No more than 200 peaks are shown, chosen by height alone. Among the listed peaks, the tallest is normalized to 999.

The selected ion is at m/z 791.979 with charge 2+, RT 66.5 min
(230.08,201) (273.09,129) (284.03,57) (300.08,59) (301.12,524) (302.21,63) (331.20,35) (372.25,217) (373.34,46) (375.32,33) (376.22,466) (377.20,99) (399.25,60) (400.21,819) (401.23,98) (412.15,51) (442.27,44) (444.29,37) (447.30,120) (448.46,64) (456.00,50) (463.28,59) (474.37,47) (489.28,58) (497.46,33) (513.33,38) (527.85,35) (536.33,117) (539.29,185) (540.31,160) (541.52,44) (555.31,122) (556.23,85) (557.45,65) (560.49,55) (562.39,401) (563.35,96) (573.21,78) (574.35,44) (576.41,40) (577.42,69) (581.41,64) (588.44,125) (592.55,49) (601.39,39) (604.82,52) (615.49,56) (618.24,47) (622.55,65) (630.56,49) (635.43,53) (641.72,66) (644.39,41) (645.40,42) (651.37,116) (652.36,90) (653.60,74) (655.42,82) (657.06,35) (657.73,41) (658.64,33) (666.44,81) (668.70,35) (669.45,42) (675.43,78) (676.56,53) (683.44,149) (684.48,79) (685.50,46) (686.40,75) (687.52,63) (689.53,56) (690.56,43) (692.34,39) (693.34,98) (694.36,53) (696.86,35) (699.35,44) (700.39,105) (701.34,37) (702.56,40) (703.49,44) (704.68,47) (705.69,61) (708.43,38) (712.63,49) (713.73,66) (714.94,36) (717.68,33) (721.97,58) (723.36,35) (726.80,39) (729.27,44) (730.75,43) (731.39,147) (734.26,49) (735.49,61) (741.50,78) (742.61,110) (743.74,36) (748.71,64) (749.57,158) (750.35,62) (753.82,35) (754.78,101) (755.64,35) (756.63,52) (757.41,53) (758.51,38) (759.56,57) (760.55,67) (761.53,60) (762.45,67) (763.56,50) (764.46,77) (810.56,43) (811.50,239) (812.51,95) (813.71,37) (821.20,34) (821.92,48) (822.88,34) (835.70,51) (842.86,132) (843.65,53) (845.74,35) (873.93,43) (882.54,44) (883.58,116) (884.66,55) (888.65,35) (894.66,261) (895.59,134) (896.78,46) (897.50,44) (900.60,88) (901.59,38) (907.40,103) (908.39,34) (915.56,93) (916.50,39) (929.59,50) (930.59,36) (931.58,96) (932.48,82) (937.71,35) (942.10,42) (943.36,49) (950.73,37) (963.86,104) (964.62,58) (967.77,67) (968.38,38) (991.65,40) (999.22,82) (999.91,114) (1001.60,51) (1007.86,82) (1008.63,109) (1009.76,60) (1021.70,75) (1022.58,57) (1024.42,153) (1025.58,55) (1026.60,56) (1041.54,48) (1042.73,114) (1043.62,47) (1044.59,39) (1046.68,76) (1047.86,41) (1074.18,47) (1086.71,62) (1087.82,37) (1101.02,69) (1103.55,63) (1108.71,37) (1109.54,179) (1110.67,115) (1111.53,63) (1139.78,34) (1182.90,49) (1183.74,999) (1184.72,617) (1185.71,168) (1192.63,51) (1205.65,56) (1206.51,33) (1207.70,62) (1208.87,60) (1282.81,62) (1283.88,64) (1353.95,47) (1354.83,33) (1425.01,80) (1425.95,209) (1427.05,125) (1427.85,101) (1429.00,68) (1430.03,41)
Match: (+229.16)-AVPWQPLWK(+229.16) 0.99
PTMs: a TMT 6/10/11-plex tag on the N-terminus and a TMT 6/10/11-plex tag on K9
Elemental formula: C73[13C]8H121N15[15N]2O15
Calculated monoisotopic mass: 1581.9437 Da
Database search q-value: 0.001
Taxon: Pelagomonas calceolata
Precursor neutral mass: 1581.943 Da
Fragment assignments: 301.12 (b1) | 372.25 (a2) | 376.22 (y1) | 377.20 (y1+i) | 400.21 (b2) | 401.23 (b2+i) | 497.46 (b3) | 562.39 (y2) | 563.35 (y2+i) | 655.42 (a4) | 675.43 (y3) | 683.44 (b4) | 684.48 (b4+i) | 811.50 (b5) | 812.51 (b5+i) | 883.58 (y5-17) | 884.66 (y5-17+i) | 900.60 (y5) | 901.59 (y5+i) | 1021.70 (b7) | 1022.58 (b7+i) | 1086.71 (y6) | 1087.82 (y6+i) | 1183.74 (y7) | 1184.72 (y7+i) | 1207.70 (b8) | 1282.81 (y8)

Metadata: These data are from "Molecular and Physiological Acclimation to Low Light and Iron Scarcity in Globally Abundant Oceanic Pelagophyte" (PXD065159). The sample was prepared from Pelagomonas calceolata. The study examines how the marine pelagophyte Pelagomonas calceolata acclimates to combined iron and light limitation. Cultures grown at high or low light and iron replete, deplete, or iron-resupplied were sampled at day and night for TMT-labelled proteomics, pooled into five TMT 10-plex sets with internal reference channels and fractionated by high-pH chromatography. Cell pellets lysed, proteins reduced, alkylated, trypsin digested, C18 desalted, TMT10plex labelled with pooled reference channels, five sets fractionated by high-pH C18 and analysed on an LTQ Orbitrap Velos. Sample details: strain: CCMP1756; material: cells; medium: Aquil synthetic seawater; mixed conditions: iron replete, deplete and resupply at high and low light, day and night, plus pooled reference; fraction: 4. The protease used was trypsin. Fragmentation: CID; instrument: LTQ Orbitrap Velos. MS2 resolution: low (0.5 m/z tolerance).